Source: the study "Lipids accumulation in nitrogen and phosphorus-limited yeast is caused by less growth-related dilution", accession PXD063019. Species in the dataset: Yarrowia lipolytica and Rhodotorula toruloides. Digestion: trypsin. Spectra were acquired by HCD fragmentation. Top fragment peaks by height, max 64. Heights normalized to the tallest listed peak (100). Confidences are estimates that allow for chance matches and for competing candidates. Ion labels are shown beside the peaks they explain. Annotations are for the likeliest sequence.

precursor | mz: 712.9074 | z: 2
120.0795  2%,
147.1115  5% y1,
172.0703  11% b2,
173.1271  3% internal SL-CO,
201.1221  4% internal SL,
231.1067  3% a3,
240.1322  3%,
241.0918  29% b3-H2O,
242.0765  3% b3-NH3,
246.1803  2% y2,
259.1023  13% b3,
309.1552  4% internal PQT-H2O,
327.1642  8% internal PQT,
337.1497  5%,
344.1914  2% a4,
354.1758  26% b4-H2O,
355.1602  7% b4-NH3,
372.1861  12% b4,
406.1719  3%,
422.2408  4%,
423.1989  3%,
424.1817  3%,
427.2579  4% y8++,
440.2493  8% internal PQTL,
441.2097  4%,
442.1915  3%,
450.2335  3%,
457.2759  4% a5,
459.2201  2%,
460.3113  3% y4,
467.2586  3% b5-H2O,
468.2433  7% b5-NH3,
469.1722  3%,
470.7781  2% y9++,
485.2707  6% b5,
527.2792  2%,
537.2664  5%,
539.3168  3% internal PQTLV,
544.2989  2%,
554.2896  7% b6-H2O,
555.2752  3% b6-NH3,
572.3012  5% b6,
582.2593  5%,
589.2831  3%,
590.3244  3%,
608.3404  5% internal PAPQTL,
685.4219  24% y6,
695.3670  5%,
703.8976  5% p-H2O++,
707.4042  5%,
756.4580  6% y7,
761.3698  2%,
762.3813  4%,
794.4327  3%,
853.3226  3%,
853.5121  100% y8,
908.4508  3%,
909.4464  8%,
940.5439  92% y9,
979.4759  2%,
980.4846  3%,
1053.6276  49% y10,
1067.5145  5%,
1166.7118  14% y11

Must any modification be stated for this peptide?
No, nothing to report.

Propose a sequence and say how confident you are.
1) NGSLLSPAPQTLVK, 99%

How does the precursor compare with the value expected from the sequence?
That is an error of -2.3 ppm, since the calculated m/z is 712.9090.

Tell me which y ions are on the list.
y1, y2, y4, y6, y7, y8, y9, y10 and y11.

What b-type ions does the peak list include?
b2, b3, b4, b5 and b6.